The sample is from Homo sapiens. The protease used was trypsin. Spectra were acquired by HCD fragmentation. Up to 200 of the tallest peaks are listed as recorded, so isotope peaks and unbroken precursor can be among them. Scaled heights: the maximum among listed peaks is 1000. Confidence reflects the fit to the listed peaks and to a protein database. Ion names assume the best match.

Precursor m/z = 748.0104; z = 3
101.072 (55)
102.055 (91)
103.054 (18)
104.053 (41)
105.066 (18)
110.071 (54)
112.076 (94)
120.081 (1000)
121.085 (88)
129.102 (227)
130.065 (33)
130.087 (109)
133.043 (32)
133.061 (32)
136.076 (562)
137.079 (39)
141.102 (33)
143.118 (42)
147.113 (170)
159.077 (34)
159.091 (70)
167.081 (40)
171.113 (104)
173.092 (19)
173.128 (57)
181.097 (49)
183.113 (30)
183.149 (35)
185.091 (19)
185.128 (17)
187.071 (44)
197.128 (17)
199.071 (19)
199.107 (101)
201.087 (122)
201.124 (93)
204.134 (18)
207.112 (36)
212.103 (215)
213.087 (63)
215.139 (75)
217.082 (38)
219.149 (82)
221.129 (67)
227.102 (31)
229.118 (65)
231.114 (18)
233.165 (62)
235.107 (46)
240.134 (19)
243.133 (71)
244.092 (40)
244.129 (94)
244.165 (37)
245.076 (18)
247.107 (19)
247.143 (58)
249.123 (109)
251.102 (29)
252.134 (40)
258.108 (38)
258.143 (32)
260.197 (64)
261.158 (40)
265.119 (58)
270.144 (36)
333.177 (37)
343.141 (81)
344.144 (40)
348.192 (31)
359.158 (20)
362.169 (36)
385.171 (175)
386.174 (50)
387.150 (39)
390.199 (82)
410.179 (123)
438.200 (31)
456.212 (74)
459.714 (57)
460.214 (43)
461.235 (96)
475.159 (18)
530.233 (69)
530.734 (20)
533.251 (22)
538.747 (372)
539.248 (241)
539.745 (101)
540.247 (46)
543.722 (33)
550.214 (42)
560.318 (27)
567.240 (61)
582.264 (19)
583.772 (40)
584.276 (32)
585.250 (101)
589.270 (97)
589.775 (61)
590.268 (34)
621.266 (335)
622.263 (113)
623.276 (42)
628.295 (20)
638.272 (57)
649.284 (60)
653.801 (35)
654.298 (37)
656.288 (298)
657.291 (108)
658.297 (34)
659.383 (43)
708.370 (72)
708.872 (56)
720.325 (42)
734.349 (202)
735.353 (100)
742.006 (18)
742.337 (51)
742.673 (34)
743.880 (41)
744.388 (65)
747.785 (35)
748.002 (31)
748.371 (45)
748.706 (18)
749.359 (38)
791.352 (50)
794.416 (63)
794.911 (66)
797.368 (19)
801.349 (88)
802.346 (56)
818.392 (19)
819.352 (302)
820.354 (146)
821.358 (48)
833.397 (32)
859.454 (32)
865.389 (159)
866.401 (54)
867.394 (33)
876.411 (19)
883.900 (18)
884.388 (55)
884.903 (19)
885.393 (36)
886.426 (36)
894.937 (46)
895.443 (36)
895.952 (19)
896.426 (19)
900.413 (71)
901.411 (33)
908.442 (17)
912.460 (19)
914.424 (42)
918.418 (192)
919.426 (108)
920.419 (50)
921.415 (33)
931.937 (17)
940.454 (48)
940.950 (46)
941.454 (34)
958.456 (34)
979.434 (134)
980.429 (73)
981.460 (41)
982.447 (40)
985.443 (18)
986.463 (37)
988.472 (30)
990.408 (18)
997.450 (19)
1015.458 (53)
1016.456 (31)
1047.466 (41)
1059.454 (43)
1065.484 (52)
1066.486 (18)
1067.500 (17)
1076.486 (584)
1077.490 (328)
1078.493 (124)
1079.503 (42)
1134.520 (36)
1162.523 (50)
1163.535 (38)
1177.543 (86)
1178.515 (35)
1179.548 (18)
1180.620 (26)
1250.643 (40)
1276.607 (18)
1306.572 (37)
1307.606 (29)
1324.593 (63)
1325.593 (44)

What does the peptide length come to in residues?
Length: 21 residues.

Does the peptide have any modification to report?
Yes. To be listed: carbamidomethylation on C16.

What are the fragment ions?
147.113 y1 | 333.177 y3 | 390.199 y4 | 461.235 y5 | 621.266 y6 | 734.349 y7 | 865.389 y8 | 979.434 y9 | 1076.486 y10 | 538.747 y10^2+ | 1177.543 y11 | 589.270 y11^2+ | 1324.593 y12 | 658.297 y18^3+ | 199.107 b2 | 270.144 b3 | 385.171 b4 | 456.212 b5 | 585.250 b6 | 656.288 b7 | 819.352 b8 | 918.418 b9 | 1065.484 b10 | 129.102 y1-18 | 130.087 y1-17 | 258.143 y2-18 | 1059.454 y10-17 | 530.233 y10-17^2+ | 653.801 y12-18^2+ | 654.298 y12-17^2+ | 884.903 y16-18^2+ | 181.097 b2-18 | 252.134 b3-18 | 438.200 b5-18 | 567.240 b6-18 | 638.272 b7-18 | 900.413 b9-18 | 171.113 a2 | 628.295 a7 | 791.352 a8 | 742.006 precursor-18^3+ | 742.337 precursor-17^3+ | 159.077 internal AD-28 | 173.092 internal TA | 187.071 internal AD | 201.087 internal AE | 207.112 internal AY-28 | 212.103 internal PN | 219.149 internal VF-28 | 221.129 internal FT-28 | 231.114 internal FT-18 | 235.107 internal AY | 244.092 internal GGE | 247.143 internal VF | 249.123 internal FT | 258.108 internal ADA | 343.141 internal PNM | 348.192 internal VFT | 359.158 internal TADA | 387.150 internal ADAE | 102.055 immonium E | 104.053 immonium M | 120.081 immonium F | 133.043 immonium C(cam) | 136.076 immonium Y | 121.085 immonium F M+1 | 137.079 immonium Y M+1 | 344.144 internal PNM M+1 | 386.174 b4 M+1 | 530.734 y10-17^2+ M+1 | 539.248 y10^2+ M+1 | 539.745 y10^2+ M+2 | 540.247 y10^2+ M+3 | 589.775 y11^2+ M+1 | 657.291 b7 M+1 | 735.353 y7 M+1 | 742.673 precursor-17^3+ M+1 | 820.354 b8 M+1 | 821.358 b8 M+2 | 901.411 b9-18 M+1 | 919.426 b9 M+1 | 980.429 y9 M+1 | 1066.486 b10 M+1 | 1077.490 y10 M+1 | 1078.493 y10 M+2 | 1079.503 y10 M+3 | 1325.593 y12 M+1

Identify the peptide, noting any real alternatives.
PTADAEAYVFTPNMIC(+57.02)AGGEK
Reliability: firm